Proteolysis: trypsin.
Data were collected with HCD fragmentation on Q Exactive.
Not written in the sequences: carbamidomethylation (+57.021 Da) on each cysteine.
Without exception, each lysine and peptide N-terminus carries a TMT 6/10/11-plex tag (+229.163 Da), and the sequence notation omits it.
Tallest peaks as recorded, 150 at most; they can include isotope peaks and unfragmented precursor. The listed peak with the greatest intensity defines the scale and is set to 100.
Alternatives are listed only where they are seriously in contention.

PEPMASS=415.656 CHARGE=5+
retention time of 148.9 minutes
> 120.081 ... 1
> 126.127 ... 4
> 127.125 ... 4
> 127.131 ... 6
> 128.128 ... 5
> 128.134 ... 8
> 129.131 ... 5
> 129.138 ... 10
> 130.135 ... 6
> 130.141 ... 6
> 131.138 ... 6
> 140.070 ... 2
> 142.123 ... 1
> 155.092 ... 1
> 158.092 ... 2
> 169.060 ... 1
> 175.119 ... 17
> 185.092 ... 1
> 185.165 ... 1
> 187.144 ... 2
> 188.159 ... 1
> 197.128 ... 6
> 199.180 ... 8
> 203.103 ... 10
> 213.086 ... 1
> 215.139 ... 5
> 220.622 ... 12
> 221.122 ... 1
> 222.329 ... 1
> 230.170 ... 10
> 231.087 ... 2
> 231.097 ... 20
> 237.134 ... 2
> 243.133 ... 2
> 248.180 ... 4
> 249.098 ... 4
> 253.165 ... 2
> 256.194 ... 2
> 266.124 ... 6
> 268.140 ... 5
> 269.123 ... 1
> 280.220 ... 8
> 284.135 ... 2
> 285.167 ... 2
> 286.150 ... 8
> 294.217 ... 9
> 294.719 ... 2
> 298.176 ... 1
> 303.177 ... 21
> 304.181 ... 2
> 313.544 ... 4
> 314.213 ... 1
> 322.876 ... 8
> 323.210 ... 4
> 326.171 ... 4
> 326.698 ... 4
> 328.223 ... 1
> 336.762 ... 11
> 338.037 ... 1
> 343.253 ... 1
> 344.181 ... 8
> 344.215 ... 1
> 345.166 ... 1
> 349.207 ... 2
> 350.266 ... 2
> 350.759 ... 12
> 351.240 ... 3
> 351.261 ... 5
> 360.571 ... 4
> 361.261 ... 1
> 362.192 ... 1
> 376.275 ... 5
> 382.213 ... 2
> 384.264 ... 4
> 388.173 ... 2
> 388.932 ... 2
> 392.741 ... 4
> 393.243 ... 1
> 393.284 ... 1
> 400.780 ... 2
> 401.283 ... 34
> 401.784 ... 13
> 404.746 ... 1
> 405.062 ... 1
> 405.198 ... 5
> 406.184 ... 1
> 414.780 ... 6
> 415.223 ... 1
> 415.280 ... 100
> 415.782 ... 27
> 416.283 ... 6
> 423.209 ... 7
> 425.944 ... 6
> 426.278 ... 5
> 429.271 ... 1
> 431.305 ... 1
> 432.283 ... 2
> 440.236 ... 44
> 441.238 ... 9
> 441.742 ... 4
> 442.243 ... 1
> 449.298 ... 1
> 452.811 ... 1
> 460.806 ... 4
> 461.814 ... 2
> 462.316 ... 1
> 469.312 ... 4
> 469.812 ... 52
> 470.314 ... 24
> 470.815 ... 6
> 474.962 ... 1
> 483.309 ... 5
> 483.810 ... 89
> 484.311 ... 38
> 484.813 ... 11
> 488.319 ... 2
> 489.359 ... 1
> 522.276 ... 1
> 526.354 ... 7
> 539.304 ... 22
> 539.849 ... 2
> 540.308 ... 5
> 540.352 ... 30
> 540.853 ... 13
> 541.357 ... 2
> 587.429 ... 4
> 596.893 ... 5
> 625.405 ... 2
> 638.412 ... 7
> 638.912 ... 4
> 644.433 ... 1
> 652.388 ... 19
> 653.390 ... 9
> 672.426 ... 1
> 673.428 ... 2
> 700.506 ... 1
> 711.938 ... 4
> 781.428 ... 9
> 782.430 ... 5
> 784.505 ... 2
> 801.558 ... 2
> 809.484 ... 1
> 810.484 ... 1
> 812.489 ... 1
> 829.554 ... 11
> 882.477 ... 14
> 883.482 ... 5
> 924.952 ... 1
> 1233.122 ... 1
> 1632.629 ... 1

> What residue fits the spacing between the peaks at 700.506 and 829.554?
The residue matching the gap of 129.048 is glutamate (E), residue mass 129.043.

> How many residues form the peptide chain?
Number of residues: 13.

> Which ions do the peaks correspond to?
y_1: 175.12
y_2: 303.18
y_3: 440.24
y_3^2+: 220.62
y_4: 539.30
y_5: 652.39
y_5^2+: 326.70
y_6: 781.43
y_7: 882.48
b_1: 587.43
b_1^2+: 294.22
b_2: 700.51
b_2^2+: 350.76
b_3: 829.55
b_4^2+: 483.81
b_4^3+: 322.88
b_5^2+: 540.35
b_5^3+: 360.57
b_6^2+: 596.89
b_8^2+: 711.94
b_8^3+: 474.96
y_1-17: 158.09
y_2-18: 285.17
y_2-17: 286.15
y_3-17: 423.21
y_4-17: 522.28
y_6-18^2+: 382.21
b_7-18^2+: 638.41
a_3: 801.56
internal IT-28: 187.14
internal IT-18: 197.13
internal TE-28: 203.10
internal TE-18: 213.09
internal IT: 215.14
internal TE: 231.10
internal VH: 237.13
internal LE: 243.13
internal HQ: 266.12
internal ITE-18: 326.17
internal LIT: 328.22
internal ITE: 344.18
tag ion: 230.17
reporter: 126.13
reporter: 127.13
reporter: 127.13
reporter: 128.13
reporter: 128.13
reporter: 129.13
reporter: 129.14
reporter: 130.14
reporter: 130.14
reporter: 131.14
y_3^2+ iso1: 221.12
b_1^2+ iso1: 294.72
y_2 iso1: 304.18
b_4^3+ iso1: 323.21
b_2^2+ iso1: 351.26
y_3 iso1: 441.24
y_3 iso2: 442.24
b_4^2+ iso1: 484.31
b_4^2+ iso2: 484.81
y_4 iso1: 540.31
b_5^2+ iso1: 540.85
b_5^2+ iso2: 541.36
b_7-18^2+ iso1: 638.91
y_5 iso1: 653.39
y_6 iso1: 782.43
y_7 iso1: 883.48

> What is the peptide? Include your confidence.
KLEHLITELVHQR
Conf.: 99%

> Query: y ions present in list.
y1, y2, y3, y4, y5, y6 and y7.

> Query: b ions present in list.
b1, b2, b3, b4, b5, b6 and b8.